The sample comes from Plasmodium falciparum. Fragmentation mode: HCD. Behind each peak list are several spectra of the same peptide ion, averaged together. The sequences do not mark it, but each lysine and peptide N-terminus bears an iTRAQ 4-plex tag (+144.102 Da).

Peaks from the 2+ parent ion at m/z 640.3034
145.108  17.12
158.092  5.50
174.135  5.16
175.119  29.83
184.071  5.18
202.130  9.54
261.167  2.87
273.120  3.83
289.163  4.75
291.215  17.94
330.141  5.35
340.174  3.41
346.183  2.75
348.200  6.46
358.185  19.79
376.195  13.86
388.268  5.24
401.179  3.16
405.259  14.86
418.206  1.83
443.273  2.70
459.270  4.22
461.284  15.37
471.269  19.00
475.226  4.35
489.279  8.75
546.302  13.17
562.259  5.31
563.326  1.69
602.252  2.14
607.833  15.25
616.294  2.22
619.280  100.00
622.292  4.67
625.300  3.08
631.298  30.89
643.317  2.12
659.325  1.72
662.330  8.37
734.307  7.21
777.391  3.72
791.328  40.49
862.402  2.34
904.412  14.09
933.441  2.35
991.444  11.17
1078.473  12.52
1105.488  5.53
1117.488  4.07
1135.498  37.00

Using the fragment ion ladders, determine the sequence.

The precursor appears at m/z 640.3034 with charge 2+; its neutral mass is 1278.592 Da.

y series from the C-terminal end, starting value H2O + H+ (19.018):
y1 175.119: +156.101 = R
y? 418.206: +243.087 = perhaps D + Q, or E + N, or G + W (order unknown)
y? 475.226: +57.020 = G
y? 562.259: +87.033 = S
y? 619.280: +57.021 = G
y? 734.307: +115.027 = D
y? 791.328: +57.021 = G
y? 904.412: +113.084 = L/I
y? 991.444: +87.032 = S
y? 1078.473: +87.029 = S
Gap between the last y ion and the whole peptide (MH+): 201.13 = G with the terminal +144.10

b fragments, read from the N-terminus, starting with one proton (1.007):
b1 202.130: +201.123 = G with the terminal +144.10
b2 289.163: +87.033 = S
b3 376.195: +87.032 = S
b4 489.279: +113.084 = L/I
b5 546.302: +57.023 = G
b? 862.402: +316.100 = an unresolved gap
b? 933.441: +71.039 = A
b? 1105.488: +172.047 = perhaps D + G (order unknown)
From the final b ion to the whole peptide (MH+ minus water): 156.10 = R

Partial sequence: GSSLGDGSGA[172.047 Da]R. I and L are not distinguished.

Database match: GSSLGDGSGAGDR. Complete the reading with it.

Gap 172.047 -> GD (172.048)
Total: 1278.592 Da calculated, 1278.592 Da from the precursor.

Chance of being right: 99%
Marked peaks: 175.119 y1+ +R; 418.206 y4+ +AGD; 475.226 y5+ +G; 562.259 y6+ +S; 619.280 y7+ +G; 734.307 y8+ +D; 791.328 y9+ +G; 904.412 y10+ +L; 991.444 y11+ +S; 1078.473 y12+ +S; 202.130 b1+ +G; 289.163 b2+ +S; 376.195 b3+ +S; 489.279 b4+ +L; 546.302 b5+ +G; 862.402 b9+; 933.441 b10+ +A; 1105.488 b12+ +GD; 158.092 y1-NH3+; 273.120 y2-NH3+; 330.141 y3-NH3+; 401.179 y4-NH3+; 602.252 y7-NH3+; 358.185 b3-H2O+; 471.269 b4-H2O+; 643.317 b6-H2O+; 174.135 a1+; 261.167 a2+; 348.200 a3+; 461.284 a4+; 631.298 precursor-H2O++; 145.108 tag ion